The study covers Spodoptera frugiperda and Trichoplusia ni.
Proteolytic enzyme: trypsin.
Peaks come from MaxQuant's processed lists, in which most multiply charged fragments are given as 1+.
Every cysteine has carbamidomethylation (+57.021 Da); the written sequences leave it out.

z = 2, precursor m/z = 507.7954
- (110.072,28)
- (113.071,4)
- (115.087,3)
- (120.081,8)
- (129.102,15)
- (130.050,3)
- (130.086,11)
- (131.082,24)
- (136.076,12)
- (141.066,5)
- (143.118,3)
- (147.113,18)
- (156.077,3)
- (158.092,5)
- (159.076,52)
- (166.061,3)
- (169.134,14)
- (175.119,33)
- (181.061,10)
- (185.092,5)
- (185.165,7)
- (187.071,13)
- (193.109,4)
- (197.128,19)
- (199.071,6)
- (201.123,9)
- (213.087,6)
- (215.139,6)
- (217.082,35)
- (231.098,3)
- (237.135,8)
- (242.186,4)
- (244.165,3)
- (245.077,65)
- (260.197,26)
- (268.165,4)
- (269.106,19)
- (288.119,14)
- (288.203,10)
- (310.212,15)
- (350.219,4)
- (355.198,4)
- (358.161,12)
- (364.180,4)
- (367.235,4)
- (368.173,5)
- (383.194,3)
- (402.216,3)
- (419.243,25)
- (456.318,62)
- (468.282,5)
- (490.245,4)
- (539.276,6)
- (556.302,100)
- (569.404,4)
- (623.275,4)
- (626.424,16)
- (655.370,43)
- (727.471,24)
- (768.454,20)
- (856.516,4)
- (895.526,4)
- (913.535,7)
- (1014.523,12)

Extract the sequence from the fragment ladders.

The precursor sits at m/z 507.7954 with charge 2+, so the neutral mass is 1013.576 Da.

Reading from the C-terminal end, the y series starts at water plus a proton (19.018):
y1 147.113: +128.095 = K
y2 260.197: +113.084 = L/I
y4 456.318: +196.121 = tentatively P + V, order unknown
y5 569.404: +113.086 = L/I
y6 626.424: +57.020 = G
y7 727.471: +101.047 = T
y8 856.516: +129.045 = E
y9 913.535: +57.019 = G
Subtract the last y ion from the whole peptide (MH+): 101.05 = T

From the N-terminus, the b series, with one proton (1.007) as its origin:
b2 159.076: +158.069 = tentatively A + S, or G + T, order unknown
b3 288.119: +129.043 = E

Combined: TGETGL<196.121>LK. These steps give only the mass of each gap. L = Leu or Ile.

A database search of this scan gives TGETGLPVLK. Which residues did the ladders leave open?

Gap 196.121 -> PV (196.121)
Whole peptide: calculated 1013.576 Da, measured 1013.576.

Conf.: 99%
Marked peaks:
147.113 y1
260.197 y2
456.318 y4
569.404 y5
626.424 y6
727.471 y7
856.516 y8
913.535 y9
159.076 b2
288.119 b3
129.102 y1-H2O
130.086 y1-NH3
242.186 y2-H2O
895.526 y9-H2O
141.066 b2-H2O
131.082 a2
268.165 int GLP
310.212 int LPV
367.235 int GLPV